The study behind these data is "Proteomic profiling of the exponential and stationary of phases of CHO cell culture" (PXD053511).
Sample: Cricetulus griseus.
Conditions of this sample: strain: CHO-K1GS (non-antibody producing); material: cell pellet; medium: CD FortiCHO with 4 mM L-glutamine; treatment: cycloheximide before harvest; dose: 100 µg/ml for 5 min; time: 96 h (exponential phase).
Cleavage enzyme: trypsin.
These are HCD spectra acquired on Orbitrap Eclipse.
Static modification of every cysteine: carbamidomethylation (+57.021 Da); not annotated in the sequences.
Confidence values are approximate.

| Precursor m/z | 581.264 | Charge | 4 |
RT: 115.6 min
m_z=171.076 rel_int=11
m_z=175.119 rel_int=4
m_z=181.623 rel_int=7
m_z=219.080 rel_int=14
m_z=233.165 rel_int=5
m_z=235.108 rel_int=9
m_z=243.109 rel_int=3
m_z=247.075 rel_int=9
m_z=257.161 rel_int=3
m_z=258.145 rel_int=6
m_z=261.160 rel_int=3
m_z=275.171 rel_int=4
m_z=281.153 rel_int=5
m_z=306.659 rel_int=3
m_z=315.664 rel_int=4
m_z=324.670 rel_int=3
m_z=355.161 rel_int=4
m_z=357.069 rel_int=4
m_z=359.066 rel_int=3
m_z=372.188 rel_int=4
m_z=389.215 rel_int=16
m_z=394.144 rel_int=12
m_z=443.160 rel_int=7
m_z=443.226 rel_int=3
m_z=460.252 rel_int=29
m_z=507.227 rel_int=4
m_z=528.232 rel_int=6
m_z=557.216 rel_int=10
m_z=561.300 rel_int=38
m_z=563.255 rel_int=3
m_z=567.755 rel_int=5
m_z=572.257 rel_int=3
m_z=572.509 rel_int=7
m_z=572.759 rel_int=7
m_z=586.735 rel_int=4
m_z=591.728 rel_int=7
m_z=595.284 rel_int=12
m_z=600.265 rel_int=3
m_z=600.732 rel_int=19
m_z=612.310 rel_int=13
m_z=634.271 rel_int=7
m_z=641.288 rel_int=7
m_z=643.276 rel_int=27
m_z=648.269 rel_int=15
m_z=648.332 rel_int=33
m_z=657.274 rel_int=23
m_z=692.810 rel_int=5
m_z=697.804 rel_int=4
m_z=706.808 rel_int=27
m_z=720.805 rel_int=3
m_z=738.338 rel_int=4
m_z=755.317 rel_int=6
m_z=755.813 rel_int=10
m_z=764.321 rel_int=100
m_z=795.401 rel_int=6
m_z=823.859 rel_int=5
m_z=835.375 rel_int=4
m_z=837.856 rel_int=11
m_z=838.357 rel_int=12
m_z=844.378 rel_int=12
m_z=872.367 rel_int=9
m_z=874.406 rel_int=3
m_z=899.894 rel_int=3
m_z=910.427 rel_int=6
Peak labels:
561.30,y5
648.33,y6
460.25,y4
389.22,y3
219.08,a2
844.38,y15(2+)
394.14,b3
247.08,b2
258.15,y2-17
795.40,y7
910.43,y8
281.15,y5(2+)
372.19,y3-17
315.66,y6-18(2+)
275.17,y2
507.23,b4
835.38,y15-18(2+)
443.23,y4-17
899.89,y16-17(2+)
324.67,y6(2+)
257.16,y2-18
Peptide candidates:
1. DMFLQPDLDSLVDFSTANQK with a calcium ion in place of two protons (+37.947 Da); the site is not settled | fairly high, 90%
From protein: Myb-binding protein 1A isoform X3 (Mybbp1a, A0A9J7GDD4)
Protein positions: 411-430
Precursor neutral mass: 2321.027 Da